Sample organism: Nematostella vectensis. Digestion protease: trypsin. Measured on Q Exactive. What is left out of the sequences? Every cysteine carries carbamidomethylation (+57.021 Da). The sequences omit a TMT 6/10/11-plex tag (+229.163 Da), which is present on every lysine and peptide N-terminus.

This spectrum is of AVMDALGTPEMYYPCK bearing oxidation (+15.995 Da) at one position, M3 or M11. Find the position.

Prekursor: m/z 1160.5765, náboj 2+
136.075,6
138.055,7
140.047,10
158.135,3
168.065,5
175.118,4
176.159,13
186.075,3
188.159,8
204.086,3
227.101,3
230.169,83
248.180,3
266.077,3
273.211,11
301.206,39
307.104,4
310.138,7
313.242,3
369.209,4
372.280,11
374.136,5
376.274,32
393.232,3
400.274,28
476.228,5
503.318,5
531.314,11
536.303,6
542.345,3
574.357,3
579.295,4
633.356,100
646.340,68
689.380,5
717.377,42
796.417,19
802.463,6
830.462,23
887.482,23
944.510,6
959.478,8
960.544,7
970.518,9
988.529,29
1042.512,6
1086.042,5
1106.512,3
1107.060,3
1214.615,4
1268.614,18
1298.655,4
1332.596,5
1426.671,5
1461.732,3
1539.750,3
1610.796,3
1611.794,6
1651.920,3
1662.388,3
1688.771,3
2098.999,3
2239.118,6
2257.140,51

The site is M11, and the peptide is written AVMDALGTPEM(ox)YYPCK. b4 at 646.340, b5 at 717.377 and b8 at 988.529 can be explained by M11 but not by M3.

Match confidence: 0.99
Peak labels:
633.356 → y3
230.169 → whole tag
646.340 → b4
717.377 → b5
301.206 → b1
376.274 → y1
988.529 → b8
400.274 → b2
887.482 → b7
830.462 → b6
796.417 → y4
1268.614 → y8-CH4SO
531.314 → b3
273.211 → a1
372.280 → a2
970.518 → b8-H2O
959.478 → y5
136.075 → imm. Y
1042.512 → y6-CH4SO
802.463 → a6
536.303 → y2
374.136 → internal PEM(ox)
503.318 → a3
689.380 → a5
1214.615 → b10
369.209 → internal LGTP
227.101 → internal PE
1106.512 → y6
1610.796 → y12-CH4SO